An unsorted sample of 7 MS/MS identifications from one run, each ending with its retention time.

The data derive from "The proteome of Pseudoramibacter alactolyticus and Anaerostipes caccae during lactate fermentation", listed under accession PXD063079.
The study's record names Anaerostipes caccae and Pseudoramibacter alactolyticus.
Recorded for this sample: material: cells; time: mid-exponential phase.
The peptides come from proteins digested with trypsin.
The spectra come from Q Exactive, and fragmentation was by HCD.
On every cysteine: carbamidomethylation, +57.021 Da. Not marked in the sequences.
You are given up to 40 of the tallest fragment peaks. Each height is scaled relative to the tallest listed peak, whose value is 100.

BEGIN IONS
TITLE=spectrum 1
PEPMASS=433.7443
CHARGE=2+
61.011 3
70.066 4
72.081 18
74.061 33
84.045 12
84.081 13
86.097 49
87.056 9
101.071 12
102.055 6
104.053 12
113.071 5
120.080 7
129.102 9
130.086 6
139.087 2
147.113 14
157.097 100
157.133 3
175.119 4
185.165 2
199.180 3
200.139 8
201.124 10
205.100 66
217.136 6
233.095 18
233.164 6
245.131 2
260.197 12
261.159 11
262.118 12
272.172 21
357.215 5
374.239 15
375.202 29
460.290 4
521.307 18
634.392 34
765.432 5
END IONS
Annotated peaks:
147.11	y1
260.20	y2
374.24	y3
521.31	y4
261.16	y4++
634.39	y5
765.43	y6
233.10	b2
129.10	y1-H2O
130.09	y1-NH3
357.22	y3-NH3
74.06	a1
205.10	a2
217.14	ML-CO internal
245.13	ML internal
262.12	FN internal
375.20	LFN internal
84.08	immonium K-NH3
86.10	immonium L/I
87.06	immonium N
104.05	immonium M
120.08	immonium F
Sequences that fit:
1. TMLFNIK [99%]
tR = 34.2 min

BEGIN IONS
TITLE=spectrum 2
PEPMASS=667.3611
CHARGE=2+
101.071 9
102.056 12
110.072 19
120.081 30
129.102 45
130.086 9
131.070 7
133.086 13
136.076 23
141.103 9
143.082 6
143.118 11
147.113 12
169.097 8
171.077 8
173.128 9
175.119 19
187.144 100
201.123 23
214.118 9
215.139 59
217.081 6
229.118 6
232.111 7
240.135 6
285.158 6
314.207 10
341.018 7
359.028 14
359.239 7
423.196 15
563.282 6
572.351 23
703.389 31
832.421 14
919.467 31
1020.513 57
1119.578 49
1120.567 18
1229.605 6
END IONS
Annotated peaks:
175.12	y1
359.24	y3
572.35	y6
703.39	y7
919.47	y9
1020.51	y10
1119.58	y11
215.14	b2
314.21	b3
187.14	a2
173.13	VT-CO internal
201.12	VT internal
214.12	GGV internal
217.08	SE internal
102.06	immonium E
Sequences that fit:
1. TIVTSEMGGVIAR [99%]
tR = 31.9 min

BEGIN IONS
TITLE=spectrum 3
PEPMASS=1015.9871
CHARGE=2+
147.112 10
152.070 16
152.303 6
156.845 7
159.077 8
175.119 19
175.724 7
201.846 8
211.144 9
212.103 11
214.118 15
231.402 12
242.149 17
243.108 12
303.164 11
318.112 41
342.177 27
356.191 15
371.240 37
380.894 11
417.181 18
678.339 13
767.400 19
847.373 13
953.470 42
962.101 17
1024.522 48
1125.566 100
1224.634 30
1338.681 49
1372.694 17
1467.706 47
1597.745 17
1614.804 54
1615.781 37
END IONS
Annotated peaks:
175.12	y1
371.24	y3
767.40	y7
953.47	y8
1024.52	y9
1125.57	y10
1224.63	y11
1338.68	y12
1467.71	y13
1614.80	y14
318.11	b3
417.18	b4
1597.75	y14-NH3
159.08	a2
214.12	NV internal
Sequences that fit:
1. ADMVFENVTAWMAGHPVR [99%]
tR = 55.1 min

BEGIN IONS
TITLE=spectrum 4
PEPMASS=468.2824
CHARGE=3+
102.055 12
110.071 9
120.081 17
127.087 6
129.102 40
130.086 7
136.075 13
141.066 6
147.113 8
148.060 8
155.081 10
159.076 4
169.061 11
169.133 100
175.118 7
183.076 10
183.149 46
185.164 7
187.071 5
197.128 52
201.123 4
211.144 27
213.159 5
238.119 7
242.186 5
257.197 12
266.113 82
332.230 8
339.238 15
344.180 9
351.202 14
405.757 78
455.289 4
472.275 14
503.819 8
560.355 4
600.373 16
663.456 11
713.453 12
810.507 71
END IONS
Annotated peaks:
148.06	y1
344.18	y3
472.28	y4
600.37	y5
713.45	y6
810.51	y7
405.76	y7++
455.29	y8++
503.82	y9++
560.36	y10++
187.07	b2
169.06	b2-H2O
266.11	b3-H2O
102.06	a1
159.08	a2
127.09	GP-CO internal
155.08	GP internal
169.13	PV-CO internal
183.15	PL-CO internal
197.13	PV internal
211.14	PL internal
242.19	LK internal
257.20	KK internal
339.24	PLK internal
663.46	PVPLKK internal
Sequences that fit:
1. EGPLPVPLKKPVE [99%]
tR = 27.0 min

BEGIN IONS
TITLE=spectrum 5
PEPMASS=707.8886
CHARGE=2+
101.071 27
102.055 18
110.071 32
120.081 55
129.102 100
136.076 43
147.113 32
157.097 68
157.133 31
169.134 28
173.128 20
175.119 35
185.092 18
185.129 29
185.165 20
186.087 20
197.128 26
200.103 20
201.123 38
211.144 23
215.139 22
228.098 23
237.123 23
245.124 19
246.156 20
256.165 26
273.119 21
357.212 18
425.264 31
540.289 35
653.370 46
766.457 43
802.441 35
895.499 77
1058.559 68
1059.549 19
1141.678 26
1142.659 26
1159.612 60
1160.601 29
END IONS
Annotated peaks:
175.12	y1
425.26	y3
540.29	y4
653.37	y5
766.46	y6
895.50	y7
1058.56	y8
1159.61	y9
157.10	b2
256.17	b3
357.21	b4
129.10	a2
173.13	VT-CO internal
201.12	VT internal
102.06	immonium E
110.07	immonium H
136.08	immonium Y
Sequences that fit:
1. GVVTYEILDIHR [99%]
tR = 38.2 min

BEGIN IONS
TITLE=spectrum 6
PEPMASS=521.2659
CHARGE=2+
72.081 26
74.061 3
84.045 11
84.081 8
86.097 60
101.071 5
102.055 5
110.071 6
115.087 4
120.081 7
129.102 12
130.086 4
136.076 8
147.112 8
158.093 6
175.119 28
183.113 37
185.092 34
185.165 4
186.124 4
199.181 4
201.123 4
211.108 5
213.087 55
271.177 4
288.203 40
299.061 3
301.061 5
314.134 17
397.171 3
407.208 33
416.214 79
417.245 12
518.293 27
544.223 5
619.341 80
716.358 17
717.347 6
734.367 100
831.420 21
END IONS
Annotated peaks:
175.12	y1
288.20	y2
417.25	y3
518.29	y4
619.34	y5
734.37	y6
831.42	y7
416.21	y7++
211.11	b2
158.09	y1-NH3
271.18	y2-NH3
716.36	y6-H2O
717.35	y6-NH3
407.21	y7-H2O++
84.05	a1
183.11	a2
185.09	PD-CO internal
213.09	PD internal
314.13	PDT internal
544.22	PDTTE internal
72.08	immonium V
74.06	immonium T
86.10	immonium L/I
101.07	immonium Q
102.06	immonium E
Sequences that fit:
1. [Gln->pyro-Glu]-QVPDTTEIR [99%]
tR = 24.6 min

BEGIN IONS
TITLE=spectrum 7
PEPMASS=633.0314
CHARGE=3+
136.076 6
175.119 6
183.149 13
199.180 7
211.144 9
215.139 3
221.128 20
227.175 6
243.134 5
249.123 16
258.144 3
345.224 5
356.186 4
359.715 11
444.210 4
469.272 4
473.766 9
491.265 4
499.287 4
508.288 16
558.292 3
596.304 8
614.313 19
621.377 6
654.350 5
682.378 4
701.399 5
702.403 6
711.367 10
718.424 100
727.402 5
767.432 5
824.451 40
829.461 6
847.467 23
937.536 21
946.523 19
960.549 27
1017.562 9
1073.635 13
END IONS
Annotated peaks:
175.12	y1
345.22	y3
508.29	y4
621.38	y5
718.42	y6
359.72	y6++
847.47	y7
960.55	y8
1073.64	y9
499.29	b5
614.31	b6
711.37	b7
356.19	b7++
824.45	b8
937.54	b9
469.27	b9++
491.27	y4-NH3
701.40	y6-NH3
829.46	y7-H2O
596.30	b6-H2O
183.15	PI-CO internal
199.18	IL-CO internal
211.14	PI internal
215.14	LE-CO internal
227.18	IL internal
243.13	LE internal
258.14	KE internal
444.21	KEAD internal
136.08	immonium Y
Sequences that fit:
1. GLKEADPILLEPIYGLR [99%]
tR = 50.5 min